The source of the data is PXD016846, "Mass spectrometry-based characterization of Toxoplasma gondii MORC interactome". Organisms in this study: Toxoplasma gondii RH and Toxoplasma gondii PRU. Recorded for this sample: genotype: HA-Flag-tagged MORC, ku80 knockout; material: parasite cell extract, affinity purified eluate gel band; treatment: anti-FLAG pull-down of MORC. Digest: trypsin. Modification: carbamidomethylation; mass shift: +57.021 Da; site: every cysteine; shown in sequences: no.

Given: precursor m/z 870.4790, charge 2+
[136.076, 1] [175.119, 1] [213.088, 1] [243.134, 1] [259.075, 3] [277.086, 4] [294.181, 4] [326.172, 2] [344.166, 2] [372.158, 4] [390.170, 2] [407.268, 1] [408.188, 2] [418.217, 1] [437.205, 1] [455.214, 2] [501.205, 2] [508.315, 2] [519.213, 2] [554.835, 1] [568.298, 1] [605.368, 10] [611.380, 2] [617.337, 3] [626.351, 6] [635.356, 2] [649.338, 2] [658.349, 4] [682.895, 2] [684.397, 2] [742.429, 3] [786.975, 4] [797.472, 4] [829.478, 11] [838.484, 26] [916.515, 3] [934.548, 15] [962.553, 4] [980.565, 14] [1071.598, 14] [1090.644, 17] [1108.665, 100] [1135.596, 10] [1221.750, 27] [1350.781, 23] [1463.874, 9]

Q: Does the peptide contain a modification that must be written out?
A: Yes, this peptide has oxidation on M2.

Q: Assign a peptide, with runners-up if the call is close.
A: EM(+15.99)IELPLRHPTLFK
Conf.: secure
Alternatives: -

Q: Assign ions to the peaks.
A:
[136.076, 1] [n/a] [175.119, 1] [n/a] [213.088, 1] [b2-CH4SO] [243.134, 1] [internal-IE] [259.075, 3] [b2-H2O] [277.086, 4] [b2] [294.181, 4] [y2] [326.172, 2] [b3-CH4SO] [344.166, 2] [n/a] [372.158, 4] [b3-H2O] [390.170, 2] [b3] [407.268, 1] [y3] [408.188, 2] [n/a] [418.217, 1] [n/a] [437.205, 1] [n/a] [455.214, 2] [b4-CH4SO] [501.205, 2] [b4-H2O] [508.315, 2] [y4] [519.213, 2] [b4] [554.835, 1] [y9++] [568.298, 1] [b9++] [605.368, 10] [y5] [611.380, 2] [y10++] [617.337, 3] [n/a] [626.351, 6] [n/a] [635.356, 2] [n/a] [649.338, 2] [n/a] [658.349, 4] [b11-H2O++] [682.895, 2] [n/a] [684.397, 2] [n/a] [742.429, 3] [y6] [786.975, 4] [n/a] [797.472, 4] [n/a] [829.478, 11] [n/a] [838.484, 26] [precursor-CH4SO++] [916.515, 3] [n/a] [934.548, 15] [n/a] [962.553, 4] [n/a] [980.565, 14] [n/a] [1071.598, 14] [b9-CH4SO] [1090.644, 17] [y9-H2O] [1108.665, 100] [y9] [1135.596, 10] [b9] [1221.750, 27] [y10] [1350.781, 23] [y11] [1463.874, 9] [y12]

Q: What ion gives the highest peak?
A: The signal at m/z 1108.665 corresponds to y9, namely the last 9 residues (PLRHPTLFK), charge 1+.